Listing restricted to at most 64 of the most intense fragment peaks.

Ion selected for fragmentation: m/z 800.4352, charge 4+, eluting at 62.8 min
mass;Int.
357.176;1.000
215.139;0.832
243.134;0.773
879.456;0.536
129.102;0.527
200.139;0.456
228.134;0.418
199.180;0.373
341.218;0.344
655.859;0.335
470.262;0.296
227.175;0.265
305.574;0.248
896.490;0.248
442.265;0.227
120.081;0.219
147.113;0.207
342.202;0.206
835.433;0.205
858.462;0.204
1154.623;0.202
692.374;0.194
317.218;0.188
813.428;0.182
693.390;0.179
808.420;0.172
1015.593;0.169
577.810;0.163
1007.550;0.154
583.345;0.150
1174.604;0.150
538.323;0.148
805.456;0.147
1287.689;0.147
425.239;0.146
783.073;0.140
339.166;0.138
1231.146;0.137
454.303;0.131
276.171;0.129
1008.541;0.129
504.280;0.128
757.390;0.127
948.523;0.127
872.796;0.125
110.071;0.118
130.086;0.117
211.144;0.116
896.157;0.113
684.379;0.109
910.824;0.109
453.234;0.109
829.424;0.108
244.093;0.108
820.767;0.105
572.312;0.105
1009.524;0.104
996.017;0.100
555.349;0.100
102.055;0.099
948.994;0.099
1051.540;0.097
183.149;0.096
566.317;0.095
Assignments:
immonium E 102.055
immonium H 110.071
immonium F 120.081
y1-H2O 129.102
y1-NH3 130.086
y1 147.113
int LL-CO 199.180
int KA 200.139
a2 215.139
int LL 227.175
int NL 228.134
b2 243.134
int EN 244.093
int FK 276.171
y3 317.218
b3-H2O 339.166
int NLL 341.218
int LLD 342.202
b3 357.176
a4 442.265
b4-NH3 453.234
int NLLL 454.303
b4 470.262
y9^2 504.280
a5 555.349
b5-NH3 566.317
y10^2 577.810
b5 583.345
y12^2 655.859
y6 693.390
y7 808.420
y15^2 813.428
y23^3 872.796
y8 879.456
y17^2 948.994
y9 1007.550
y10 1154.623
Top hit: LENLLLLDLQHNR(+0.98)LSDGVFKADTFQGLK
Conf.: 80%
Also possible: LENLLLLDLQHN(+0.98)RLSDGVFKADTFQGLK (prob. 15%)
The site of the modification is ambiguous.
Protein match: Prolargin (Prelp, Q9JK53); Protein positions: 190-217; Measured neutral mass: 3197.712 Da

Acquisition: Species sampled: Mus musculus. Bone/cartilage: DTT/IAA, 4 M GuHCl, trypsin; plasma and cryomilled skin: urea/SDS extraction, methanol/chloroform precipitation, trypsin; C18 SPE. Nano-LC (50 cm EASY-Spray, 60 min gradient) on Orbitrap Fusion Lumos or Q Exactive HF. Recorded for this sample: treatment: pulsed SILAC heavy lysine diet. The peptides come from proteins digested with trypsin. Which fragmentation method? HCD.